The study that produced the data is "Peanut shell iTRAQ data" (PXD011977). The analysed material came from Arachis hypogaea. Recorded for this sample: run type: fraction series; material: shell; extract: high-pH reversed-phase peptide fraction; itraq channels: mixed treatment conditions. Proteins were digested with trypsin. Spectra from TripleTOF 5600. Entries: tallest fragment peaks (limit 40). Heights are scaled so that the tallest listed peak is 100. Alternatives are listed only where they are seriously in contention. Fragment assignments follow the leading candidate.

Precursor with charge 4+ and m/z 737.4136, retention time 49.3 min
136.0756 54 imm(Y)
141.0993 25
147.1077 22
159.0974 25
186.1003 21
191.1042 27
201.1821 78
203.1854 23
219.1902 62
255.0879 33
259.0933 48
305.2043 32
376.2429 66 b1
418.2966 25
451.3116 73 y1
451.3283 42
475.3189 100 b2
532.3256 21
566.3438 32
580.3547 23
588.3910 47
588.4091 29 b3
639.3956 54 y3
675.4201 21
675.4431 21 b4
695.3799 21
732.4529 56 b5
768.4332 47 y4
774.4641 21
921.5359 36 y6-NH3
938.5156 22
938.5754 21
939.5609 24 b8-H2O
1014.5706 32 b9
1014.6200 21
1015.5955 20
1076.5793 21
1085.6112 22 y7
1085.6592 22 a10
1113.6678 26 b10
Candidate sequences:
#1 [iTRAQ8plex]-AVLSGPAGGVVGYSQTLFGIETSK[iTRAQ8plex] | good
PTMs: an iTRAQ 8-plex tag on the N-terminus and an iTRAQ 8-plex tag on K24; Chemical formula: C119[13C]14H216N32[15N]2O40; Theoretical neutral mass: 2945.6323 Da; Explained intensity: 47%; Cleavages seen: 11 of 23; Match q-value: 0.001; Residues whose order the peaks leave open: P6-G9, V11-L17, F18-I20, T22-S23